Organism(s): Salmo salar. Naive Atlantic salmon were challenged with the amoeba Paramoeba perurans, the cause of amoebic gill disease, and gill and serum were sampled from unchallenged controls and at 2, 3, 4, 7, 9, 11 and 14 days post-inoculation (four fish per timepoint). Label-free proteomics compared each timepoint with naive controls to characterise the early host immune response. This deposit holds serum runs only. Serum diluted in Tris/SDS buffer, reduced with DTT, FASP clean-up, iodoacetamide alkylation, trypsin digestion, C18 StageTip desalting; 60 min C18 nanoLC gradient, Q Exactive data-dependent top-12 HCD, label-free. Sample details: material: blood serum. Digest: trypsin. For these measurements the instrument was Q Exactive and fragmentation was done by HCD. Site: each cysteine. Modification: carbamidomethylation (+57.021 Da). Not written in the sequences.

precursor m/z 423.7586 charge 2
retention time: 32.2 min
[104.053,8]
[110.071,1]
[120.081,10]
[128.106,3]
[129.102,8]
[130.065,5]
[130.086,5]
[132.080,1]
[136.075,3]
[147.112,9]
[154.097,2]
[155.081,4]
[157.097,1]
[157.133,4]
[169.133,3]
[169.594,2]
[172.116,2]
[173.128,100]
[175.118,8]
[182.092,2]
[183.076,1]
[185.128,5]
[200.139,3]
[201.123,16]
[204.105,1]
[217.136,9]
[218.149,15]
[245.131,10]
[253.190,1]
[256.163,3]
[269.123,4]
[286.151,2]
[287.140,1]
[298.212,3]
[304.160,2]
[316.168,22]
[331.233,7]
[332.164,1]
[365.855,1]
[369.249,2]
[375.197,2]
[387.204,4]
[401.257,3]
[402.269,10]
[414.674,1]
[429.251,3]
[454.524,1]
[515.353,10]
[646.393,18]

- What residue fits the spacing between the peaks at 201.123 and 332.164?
  Delta = 131.041; match: methionine (M) (residue mass 131.040).

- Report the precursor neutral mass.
  Mass (neutral) 845.503 Da, computed as (m/z − 1.00728) × 2.

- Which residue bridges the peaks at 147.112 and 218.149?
  The step is 71.037; alanine (A) has residue mass 71.037 and matches it.

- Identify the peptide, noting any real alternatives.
  SLMLAIAK [0.99]

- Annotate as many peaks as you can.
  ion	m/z
a2	173.13
internal-MLA	316.17
y6	646.39
b2	201.12
y2	218.15
y4	402.27
internal-LM	245.13
y5	515.35
y1	147.11
internal-LM-CO	217.14
imm(M)	104.05
y1-H2O	129.10
y3	331.23
internal-LA	185.13
y1-NH3	130.09
internal-LA-CO	157.13
internal-LMLA	429.25
internal-LAI	298.21
y2-H2O	200.14
internal-AIA	256.16
internal-LAIA	369.25
b3	332.16

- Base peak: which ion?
  At m/z 173.128: a2, corresponding to the first 2 residues (SL), charge 1+, minus CO.